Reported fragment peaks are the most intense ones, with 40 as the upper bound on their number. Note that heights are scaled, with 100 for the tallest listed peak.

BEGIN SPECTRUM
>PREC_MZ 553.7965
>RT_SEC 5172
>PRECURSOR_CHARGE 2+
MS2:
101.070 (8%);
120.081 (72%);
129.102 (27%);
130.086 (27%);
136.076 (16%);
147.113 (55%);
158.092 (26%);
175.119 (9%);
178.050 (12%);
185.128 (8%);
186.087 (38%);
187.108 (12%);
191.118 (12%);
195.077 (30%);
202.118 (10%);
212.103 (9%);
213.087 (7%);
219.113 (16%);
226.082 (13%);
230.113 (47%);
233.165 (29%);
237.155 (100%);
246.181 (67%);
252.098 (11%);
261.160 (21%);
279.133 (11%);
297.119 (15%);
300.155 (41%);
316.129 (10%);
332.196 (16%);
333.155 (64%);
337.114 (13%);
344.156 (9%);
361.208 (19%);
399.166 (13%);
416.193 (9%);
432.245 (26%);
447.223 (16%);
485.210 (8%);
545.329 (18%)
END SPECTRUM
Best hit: TQNAFLADVK (prob. 99%)
PTMs: none | Share of listed intensity explained: 55% | Bonds covered: 7 of 9 | Neutral mass: 1105.578 Da
Annotated peaks:
  147.113 y1
  246.181 y2
  361.208 y3
  432.245 y4
  545.329 y5
  230.113 b2
  344.156 b3
  129.102 y1-18
  130.086 y1-17
  212.103 b2-18
  213.087 b2-17
  202.118 a2
  300.155 int(LAD)
  332.196 int(AFL)
  333.155 int(NAF)
  447.223 int(FLAD)
  101.070 imm(Q)
  120.081 imm(F)

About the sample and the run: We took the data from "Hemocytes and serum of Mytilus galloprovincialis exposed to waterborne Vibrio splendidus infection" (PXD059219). The biological material was derived from Mytilus galloprovincialis. Hemolymph pools centrifuged into hemocytes and serum; urea/thiourea/CHAPS lysis, acetone precipitation, TCEP/IAA, trypsin digestion; TMT-10plex labelling (5 control, 5 infected), high-pH reversed-phase fractionation into 8 fractions; nanoLC-MS/MS on LTQ-Orbitrap Elite. Recorded for this sample: run type: fraction series; material: hemocytes; tmt mix: 5 control and 5 Vibrio splendidus infected pools; fraction: high pH fraction 1. The protein sample was treated with trypsin for digestion. Recorded on LTQ Orbitrap Elite.